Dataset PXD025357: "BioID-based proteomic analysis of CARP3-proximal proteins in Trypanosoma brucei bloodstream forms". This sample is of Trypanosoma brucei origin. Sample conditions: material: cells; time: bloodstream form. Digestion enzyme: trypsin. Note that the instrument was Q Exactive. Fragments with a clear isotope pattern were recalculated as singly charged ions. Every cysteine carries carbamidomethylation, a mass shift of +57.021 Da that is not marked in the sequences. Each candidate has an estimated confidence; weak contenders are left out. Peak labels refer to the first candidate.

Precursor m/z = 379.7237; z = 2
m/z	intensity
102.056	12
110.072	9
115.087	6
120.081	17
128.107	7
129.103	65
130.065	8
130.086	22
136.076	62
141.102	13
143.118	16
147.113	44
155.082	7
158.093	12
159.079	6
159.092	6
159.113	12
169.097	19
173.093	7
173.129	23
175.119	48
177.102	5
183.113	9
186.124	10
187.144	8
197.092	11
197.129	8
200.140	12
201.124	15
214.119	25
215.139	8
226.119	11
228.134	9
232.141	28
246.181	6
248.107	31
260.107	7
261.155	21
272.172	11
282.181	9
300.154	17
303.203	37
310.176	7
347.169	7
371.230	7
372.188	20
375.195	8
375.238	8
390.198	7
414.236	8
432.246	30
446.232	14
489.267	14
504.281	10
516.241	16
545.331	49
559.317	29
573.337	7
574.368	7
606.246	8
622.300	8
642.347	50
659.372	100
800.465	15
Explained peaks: Imm-E (102.056), y1-H2O (129.103), y1-NH3 (130.086), y1 (147.113), a2 (186.124), b2-NH3 (197.092), b2 (214.119), y2 (246.181), internal-IEG (300.154), y3 (303.203), b3-NH3 (310.176), y4-H2O (414.236), y4 (432.246), y5 (545.331), y6-NH3 (642.347), y6 (659.372)
Rank 1: VNIEGVK [firm]
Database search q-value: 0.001 | Organism: Trypanosoma brucei | Neutral mass: 757.433 Da | Residues whose order the peaks leave open: none